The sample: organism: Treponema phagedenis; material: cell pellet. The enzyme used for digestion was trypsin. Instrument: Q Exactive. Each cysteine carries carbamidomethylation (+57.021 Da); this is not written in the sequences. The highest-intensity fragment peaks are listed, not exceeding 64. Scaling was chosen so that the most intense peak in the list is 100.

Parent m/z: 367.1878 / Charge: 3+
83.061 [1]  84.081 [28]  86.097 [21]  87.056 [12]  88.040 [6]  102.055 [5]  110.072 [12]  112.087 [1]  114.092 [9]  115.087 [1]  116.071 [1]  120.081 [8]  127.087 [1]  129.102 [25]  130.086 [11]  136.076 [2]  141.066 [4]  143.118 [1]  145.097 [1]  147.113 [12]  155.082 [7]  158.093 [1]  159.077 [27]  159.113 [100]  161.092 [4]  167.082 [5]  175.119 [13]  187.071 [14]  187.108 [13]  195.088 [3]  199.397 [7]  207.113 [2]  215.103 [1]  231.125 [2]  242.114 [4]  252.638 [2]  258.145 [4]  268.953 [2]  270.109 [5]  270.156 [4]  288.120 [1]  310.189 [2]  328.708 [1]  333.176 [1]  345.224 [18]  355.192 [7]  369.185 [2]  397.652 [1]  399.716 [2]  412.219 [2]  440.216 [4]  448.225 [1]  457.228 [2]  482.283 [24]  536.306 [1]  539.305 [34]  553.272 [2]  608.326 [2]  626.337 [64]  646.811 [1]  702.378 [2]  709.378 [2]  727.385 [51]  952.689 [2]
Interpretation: SVDATSGHGIR
Probability correct: 0.99
Elemental formula: C44H74N16O17 | Theoretical neutral mass: 1098.5418 Da | Error: -0.2 ppm | Intensity explained: 70% | Bonds covered: 8 of 10 | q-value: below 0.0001 | Source protein: Uncharacterized protein (FUT82_08095, A0AAE6IU50) | Location: 182-192 | Neutral mass: 1098.542 Da | Residues the ladder does not order: S1-V2, G9-I10
Explained peaks:
imm L/I	86.10
imm D	88.04
imm H	110.07
imm R-NH3	112.09
y1-NH3	158.09
internal DA-CO	159.08
a2	159.11
y1	175.12
internal DA	187.07
b2	187.11
internal GH	195.09
internal VD	215.10
internal DAT-H2O	270.11
y5++	270.16
internal DAT	288.12
y3	345.22
y7-H2O++	355.19
y8++	399.72
y9-H2O++	448.23
y9++	457.23
y4	482.28
y5	539.31
y6-H2O	608.33
y6	626.34
y7-H2O	709.38
y7	727.39